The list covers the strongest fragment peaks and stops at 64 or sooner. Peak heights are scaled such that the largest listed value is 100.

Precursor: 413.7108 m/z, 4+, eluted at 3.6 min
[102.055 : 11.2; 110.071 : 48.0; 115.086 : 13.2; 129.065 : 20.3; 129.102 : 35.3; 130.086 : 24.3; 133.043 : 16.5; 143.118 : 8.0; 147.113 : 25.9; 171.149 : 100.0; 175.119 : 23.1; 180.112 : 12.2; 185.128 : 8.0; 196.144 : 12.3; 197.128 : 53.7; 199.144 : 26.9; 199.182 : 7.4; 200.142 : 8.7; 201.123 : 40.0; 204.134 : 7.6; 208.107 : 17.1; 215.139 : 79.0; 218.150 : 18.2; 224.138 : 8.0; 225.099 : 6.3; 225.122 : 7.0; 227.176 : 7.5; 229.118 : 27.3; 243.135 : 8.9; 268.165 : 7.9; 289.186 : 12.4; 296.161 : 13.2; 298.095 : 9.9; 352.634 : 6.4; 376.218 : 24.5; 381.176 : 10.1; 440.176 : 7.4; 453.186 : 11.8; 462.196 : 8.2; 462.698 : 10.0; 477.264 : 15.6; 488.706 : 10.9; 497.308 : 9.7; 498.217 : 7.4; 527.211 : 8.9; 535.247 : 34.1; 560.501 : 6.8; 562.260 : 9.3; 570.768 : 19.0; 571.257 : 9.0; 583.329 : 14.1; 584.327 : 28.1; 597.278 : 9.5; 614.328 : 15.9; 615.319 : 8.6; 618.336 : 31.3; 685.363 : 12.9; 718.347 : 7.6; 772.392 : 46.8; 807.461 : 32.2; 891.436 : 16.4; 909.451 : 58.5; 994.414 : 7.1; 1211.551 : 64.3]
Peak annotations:
- 147.113: y1
- 218.150: y2
- 289.186: y3
- 376.218: y4
- 477.264: y5
- 614.328: y6
- 685.363: y7
- 772.392: y8
- 909.451: y9
- 535.247: y10²⁺
- 570.768: y11²⁺
- 1211.551: y12
- 199.144: b2
- 129.102: y1-H2O
- 130.086: y1-NH3
- 201.123: y2-NH3
- 891.436: y9-H2O
- 597.278: y12-H2O²⁺
- 718.347: y14-H2O²⁺
- 171.149: a2
- 185.128: internal IA
- 215.139: internal EI-CO
- 225.099: internal HS
- 225.122: internal EI-H2O
- 229.118: internal VE
- 243.135: internal EI
- 298.095: internal C[Carbamidomethyl]H
- 102.055: immonium E
- 110.071: immonium H
- 133.043: immonium C(cam)
Candidates, best first: {"VVEIAAC[Carbamidomethyl]HSAHTSAAK": "very strong"}
PTMs: carbamidomethylation on C7; Elemental formula: C69H114N22O23S; Monoisotopic mass: 1650.8148 Da; Error: -0.4 ppm; Neutral mass: 1650.814 Da

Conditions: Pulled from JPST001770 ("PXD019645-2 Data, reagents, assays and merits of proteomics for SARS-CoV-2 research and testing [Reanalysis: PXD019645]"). The digest was prepared with trypsin. The data come from Orbitrap Fusion Lumos.